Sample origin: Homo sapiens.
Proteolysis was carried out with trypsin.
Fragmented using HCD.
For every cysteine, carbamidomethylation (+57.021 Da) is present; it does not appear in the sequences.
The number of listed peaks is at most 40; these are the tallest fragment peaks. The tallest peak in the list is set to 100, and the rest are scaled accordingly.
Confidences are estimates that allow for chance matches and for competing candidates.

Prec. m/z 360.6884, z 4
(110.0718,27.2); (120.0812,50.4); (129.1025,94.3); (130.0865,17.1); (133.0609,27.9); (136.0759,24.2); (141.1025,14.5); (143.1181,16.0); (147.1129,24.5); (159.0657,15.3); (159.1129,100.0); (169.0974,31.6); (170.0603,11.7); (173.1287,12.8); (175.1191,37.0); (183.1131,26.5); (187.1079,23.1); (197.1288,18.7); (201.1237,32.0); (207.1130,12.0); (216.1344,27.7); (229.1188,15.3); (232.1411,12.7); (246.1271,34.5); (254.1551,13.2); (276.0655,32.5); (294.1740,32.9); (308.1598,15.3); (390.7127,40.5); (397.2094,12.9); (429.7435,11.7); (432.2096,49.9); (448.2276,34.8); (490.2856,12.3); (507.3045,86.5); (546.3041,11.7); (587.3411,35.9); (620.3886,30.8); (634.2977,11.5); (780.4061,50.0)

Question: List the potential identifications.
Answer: SKTDLDCIFGKR (prob. 0.99)

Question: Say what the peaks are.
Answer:
Imm-F: 120.08
y1: 175.12
b2: 216.13
y4^2: 254.16
y6^2: 390.71
b4: 432.21
y7^2: 448.23
y4: 507.30
y5: 620.39